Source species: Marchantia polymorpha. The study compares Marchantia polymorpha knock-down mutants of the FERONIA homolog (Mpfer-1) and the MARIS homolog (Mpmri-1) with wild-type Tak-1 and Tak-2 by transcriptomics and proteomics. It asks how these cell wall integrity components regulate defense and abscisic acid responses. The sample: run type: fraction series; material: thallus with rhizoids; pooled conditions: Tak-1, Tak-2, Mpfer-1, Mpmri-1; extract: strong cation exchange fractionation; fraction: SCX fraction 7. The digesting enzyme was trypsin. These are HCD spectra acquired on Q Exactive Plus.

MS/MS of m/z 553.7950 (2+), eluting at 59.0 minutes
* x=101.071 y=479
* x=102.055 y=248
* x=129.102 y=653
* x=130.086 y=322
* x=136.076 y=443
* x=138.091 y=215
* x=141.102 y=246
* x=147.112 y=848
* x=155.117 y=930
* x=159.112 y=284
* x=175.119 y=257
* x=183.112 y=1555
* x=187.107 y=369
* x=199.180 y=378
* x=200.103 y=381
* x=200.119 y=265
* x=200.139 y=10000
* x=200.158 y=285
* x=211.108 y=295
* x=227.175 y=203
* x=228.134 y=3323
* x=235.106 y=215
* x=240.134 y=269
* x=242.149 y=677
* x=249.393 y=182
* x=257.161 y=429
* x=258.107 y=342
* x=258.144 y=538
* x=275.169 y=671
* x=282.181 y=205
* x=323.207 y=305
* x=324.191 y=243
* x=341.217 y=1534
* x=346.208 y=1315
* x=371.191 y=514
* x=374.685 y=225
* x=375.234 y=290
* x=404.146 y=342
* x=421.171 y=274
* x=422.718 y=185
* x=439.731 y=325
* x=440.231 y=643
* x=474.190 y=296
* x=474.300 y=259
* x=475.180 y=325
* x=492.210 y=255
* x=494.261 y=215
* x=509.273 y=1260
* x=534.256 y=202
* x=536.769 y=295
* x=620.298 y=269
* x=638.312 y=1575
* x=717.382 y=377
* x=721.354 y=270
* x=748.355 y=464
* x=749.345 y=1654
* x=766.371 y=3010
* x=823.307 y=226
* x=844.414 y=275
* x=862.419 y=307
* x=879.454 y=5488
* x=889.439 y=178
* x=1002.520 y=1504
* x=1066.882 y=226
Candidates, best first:
1. NLLQEYAQK 99%
Intensity explained: 78%
Bond coverage: 7 of 8
Order taken from the database: N1-L2
Peak annotations: 147.112: y1; 275.169: y2; 346.208: y3; 509.273: y4; 638.312: y5; 766.371: y6; 879.454: y7; 440.231: y7++; 228.134: b2; 341.217: b3; 129.102: y1-H2O; 130.086: y1-NH3; 257.161: y2-H2O; 258.144: y2-NH3; 620.298: y5-H2O; 748.355: y6-H2O; 749.345: y6-NH3; 374.685: y6-H2O++; 211.108: b2-NH3; 323.207: b3-H2O; 324.191: b3-NH3; 200.139: a2; 199.180: LL-CO internal; 200.103: AQ internal; 227.175: LL internal; 235.106: YA internal; 242.149: LQ internal; 258.107: QE internal; 371.191: LQE internal; 421.171: QEY internal; 492.210: QEYA internal; 534.256: LQEY internal; 101.071: imm Q; 102.055: imm E; 136.076: imm Y